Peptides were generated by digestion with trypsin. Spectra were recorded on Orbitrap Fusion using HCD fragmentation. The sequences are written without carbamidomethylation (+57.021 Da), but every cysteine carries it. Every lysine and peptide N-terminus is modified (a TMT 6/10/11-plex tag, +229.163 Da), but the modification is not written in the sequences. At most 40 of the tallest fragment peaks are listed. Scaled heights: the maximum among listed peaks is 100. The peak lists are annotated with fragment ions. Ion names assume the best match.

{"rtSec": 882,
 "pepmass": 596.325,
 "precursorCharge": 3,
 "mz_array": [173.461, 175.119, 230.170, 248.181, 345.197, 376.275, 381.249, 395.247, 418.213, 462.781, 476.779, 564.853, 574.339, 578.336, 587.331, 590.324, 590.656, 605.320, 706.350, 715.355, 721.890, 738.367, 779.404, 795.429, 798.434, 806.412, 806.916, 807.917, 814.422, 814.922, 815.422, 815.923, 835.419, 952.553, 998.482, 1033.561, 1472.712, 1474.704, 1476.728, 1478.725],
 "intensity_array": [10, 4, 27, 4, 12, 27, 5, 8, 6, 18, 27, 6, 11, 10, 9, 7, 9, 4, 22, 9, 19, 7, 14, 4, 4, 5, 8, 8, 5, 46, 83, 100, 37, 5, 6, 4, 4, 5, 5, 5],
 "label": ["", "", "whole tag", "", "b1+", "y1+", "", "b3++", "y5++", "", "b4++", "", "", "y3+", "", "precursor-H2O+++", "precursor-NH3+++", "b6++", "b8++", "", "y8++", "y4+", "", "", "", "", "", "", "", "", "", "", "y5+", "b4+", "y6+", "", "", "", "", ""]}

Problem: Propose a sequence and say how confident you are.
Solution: DSKYPCSDK
Conf.: very high, 99%

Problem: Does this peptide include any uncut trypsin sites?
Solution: The number of missed sites is 1: after K3.